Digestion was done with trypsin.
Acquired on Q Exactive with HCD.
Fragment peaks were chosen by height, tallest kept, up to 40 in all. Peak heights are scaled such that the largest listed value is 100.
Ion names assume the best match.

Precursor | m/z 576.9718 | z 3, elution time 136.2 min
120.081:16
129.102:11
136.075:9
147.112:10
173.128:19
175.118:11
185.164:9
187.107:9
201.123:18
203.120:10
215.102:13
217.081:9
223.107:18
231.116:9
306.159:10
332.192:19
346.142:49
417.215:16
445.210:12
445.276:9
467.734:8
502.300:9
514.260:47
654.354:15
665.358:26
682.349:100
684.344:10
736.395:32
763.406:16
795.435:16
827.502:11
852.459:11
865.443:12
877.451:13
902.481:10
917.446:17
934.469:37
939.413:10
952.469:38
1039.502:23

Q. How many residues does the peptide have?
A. The peptide is 16 residues long.

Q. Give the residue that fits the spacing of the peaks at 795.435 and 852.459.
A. A gap of 57.024 fits glycine (G), residue mass 57.021.

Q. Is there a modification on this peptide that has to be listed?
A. None to report.

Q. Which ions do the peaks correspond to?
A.
m/z 120.081: F immonium
m/z 129.102: y1-H2O
m/z 147.112: y1
m/z 306.159: b5++
m/z 332.192: y3
m/z 445.276: y4
m/z 467.734: y9++
m/z 514.260: b4
m/z 654.354: a6
m/z 682.349: b6
m/z 763.406: y7
m/z 795.435: b7
m/z 852.459: b8
m/z 877.451: y8
m/z 917.446: y9-NH3
m/z 934.469: y9

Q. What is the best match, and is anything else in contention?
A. REVEPALGNGNFLGQK (near certain, 99%)

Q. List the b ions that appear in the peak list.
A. b4, b5, b6, b7 and b8.

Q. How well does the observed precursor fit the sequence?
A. Since the calculated m/z is 576.9724, the error works out to -1.1 ppm.

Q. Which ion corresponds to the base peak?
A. m/z 682.349 is assigned as b6, that is, the first 6 residues (REVEPA), charge 1+.